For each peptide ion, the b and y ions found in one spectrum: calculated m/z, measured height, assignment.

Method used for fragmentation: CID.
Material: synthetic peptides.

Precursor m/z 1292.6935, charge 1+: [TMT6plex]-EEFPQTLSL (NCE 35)
1161.599   0.138 (b8)
1074.567   0.414 (b7)
961.483   0.328 (b6)
934.488   0.155 (y8)
860.435   0.241 (b5)
805.445   0.052 (y7)
732.377   0.052 (b4)
658.377   0.138 (y6)
635.324   1.000 (b3)
488.255   0.552 (b2)
359.213   0.017 (b1)

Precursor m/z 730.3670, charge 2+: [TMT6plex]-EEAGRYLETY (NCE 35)
1177.605   0.070 (b8)
1101.521   0.190 (y9)
1048.562   0.040 (b7)
972.479   0.330 (y8)
935.478   0.010 (b6)
901.441   0.090 (y7)
844.420   0.020 (y6)
772.415   0.050 (b5)
639.830   0.300 (b9^2)
616.314   0.090 (b4)
589.306   1.000 (b8^2)
559.292   0.150 (b3)
525.255   0.190 (y4)
488.255   0.280 (b2)
468.243   0.080 (b6^2)
386.711   0.190 (b5^2)
359.213   0.160 (b1)
283.129   0.060 (y2)

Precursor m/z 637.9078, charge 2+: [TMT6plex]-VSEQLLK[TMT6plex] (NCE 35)
946.577   1.000 (y6)
899.540   0.580 (b6)
859.545   0.190 (y5)
786.456   0.550 (b5)
730.502   0.440 (y4)
673.372   0.410 (b4)
602.444   0.400 (y3)
545.313   0.560 (b3)
489.360   0.540 (y2)
473.792   0.030 (y6^2)
416.271   0.190 (b2)
376.276   0.810 (y1)
329.239   0.470 (b1)

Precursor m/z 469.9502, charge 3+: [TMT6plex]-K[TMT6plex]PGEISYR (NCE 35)
1070.661   0.010 (b6)
870.545   0.010 (b4)
821.415   0.820 (y7)
724.362   0.100 (y6)
667.341   0.040 (y5)
617.366   0.500 (b7^2)
587.428   0.210 (b1)
538.298   0.350 (y4)
535.834   0.660 (b6^2)
492.318   0.240 (b5^2)
435.776   1.000 (b4^2)
425.214   0.070 (y3)
411.211   0.180 (y7^2)
371.255   0.070 (b3^2)
342.744   0.020 (b2^2)
338.182   0.040 (y2)
294.218   0.920 (b1^2)
175.119   0.190 (y1)

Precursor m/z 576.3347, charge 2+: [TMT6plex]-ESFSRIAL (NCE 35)
949.530   0.010 (b6)
836.446   0.030 (b5)
793.457   0.480 (y7)
706.425   0.090 (y6)
680.345   0.150 (b4)
593.313   0.270 (b3)
559.356   0.080 (y5)
510.787   0.770 (b7^2)
475.269   0.250 (b6^2)
472.324   0.020 (y4)
446.245   0.110 (b2)
418.727   1.000 (b5^2)
397.232   0.020 (y7^2)
359.213   0.250 (b1)
203.139   0.070 (y2)

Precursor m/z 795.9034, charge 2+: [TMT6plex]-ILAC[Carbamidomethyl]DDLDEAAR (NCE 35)
1416.688   0.140 (b11)
1345.651   0.110 (b10)
1274.614   0.260 (b9)
1248.552   0.760 (y11)
1145.571   1.000 (b8)
1135.468   0.500 (y10)
1064.431   0.260 (y9)
1030.544   0.170 (b7)
917.460   1.000 (b6)
904.401   0.120 (y8)
802.433   0.330 (b5)
789.374   0.410 (y7)
687.406   0.130 (b4)
674.347   0.940 (y6)
561.263   0.050 (y5)
527.375   0.260 (b3)
456.338   0.360 (b2)
446.236   0.880 (y4)
343.254   0.400 (b1)
317.193   0.160 (y3)
246.156   0.010 (y2)

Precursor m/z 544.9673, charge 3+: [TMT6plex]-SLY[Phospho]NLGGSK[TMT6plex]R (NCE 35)
1101.518   0.010 (b8)
1014.486   0.090 (b7)
957.464   0.120 (b6)
900.443   0.270 (b5)
846.536   0.020 (y6)
787.359   0.410 (b4)
733.452   0.080 (y5)
729.892   1.000 (b9^2)
676.430   0.060 (y4)
673.316   0.250 (b3)
658.850   0.130 (y9^2)
619.409   0.060 (y3)
602.308   0.140 (y8^2)
532.377   0.010 (y2)
480.793   0.060 (y7^2)
430.286   0.190 (b2)
423.772   0.250 (y6^2)
367.230   0.940 (y5^2)
338.719   0.390 (y4^2)
317.202   0.080 (b1)
310.208   0.160 (y3^2)
266.692   0.120 (y2^2)
175.119   0.190 (y1)

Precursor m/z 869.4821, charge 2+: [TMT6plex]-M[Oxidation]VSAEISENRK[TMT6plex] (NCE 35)
1362.688   0.282 (b10)
1361.759   0.385 (y10)
1262.690   0.359 (y9)
1175.658   0.205 (y8)
1104.621   0.205 (y7)
1092.544   0.333 (b8)
975.578   0.718 (y6)
963.502   0.077 (b7)
876.470   0.077 (b6)
862.494   0.436 (y5)
775.462   0.154 (y4)
763.386   0.564 (b5)
681.848   0.179 (b10^2)
681.383   0.103 (y10^2)
646.420   1.000 (y3)
634.343   0.077 (b4)
631.849   0.051 (y9^2)
588.333   0.103 (y8^2)
563.306   0.077 (b3)
532.377   0.051 (y2)
488.293   0.103 (y6^2)
476.274   0.103 (b2)
377.206   0.205 (b1)
376.276   0.410 (y1)

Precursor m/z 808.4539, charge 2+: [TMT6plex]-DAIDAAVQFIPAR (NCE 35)
1441.789   0.090 (b12)
1370.752   0.020 (b11)
1273.699   0.200 (b10)
1271.711   0.200 (y12)
1200.674   0.160 (y11)
1160.615   0.170 (b9)
1087.589   0.350 (y10)
1013.547   0.150 (b8)
972.562   1.000 (y9)
901.525   0.150 (y8)
885.488   0.230 (b7)
830.488   0.090 (y7)
786.419   0.650 (b6)
731.420   0.130 (y6)
715.382   0.210 (b5)
644.345   0.850 (b4)
636.359   0.040 (y12^2)
603.361   0.160 (y5)
529.318   0.180 (b3)
486.785   0.010 (y9^2)
456.293   0.070 (y4)
416.234   0.190 (b2)
415.748   0.030 (y7^2)
345.197   0.240 (b1)
343.209   0.150 (y3)

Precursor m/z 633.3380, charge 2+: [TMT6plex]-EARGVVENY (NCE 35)
1084.595   0.031 (b8)
970.552   0.108 (b7)
907.463   0.231 (y8)
841.509   0.092 (b6)
836.426   0.046 (y7)
742.441   0.062 (b5)
586.351   0.077 (b3)
542.801   0.539 (b8^2)
524.235   0.015 (y4)
485.780   1.000 (b7^2)
430.250   0.062 (b2)
421.258   0.154 (b6^2)
371.724   0.062 (b5^2)
359.213   0.138 (b1)
322.190   0.031 (b4^2)
296.124   0.046 (y2)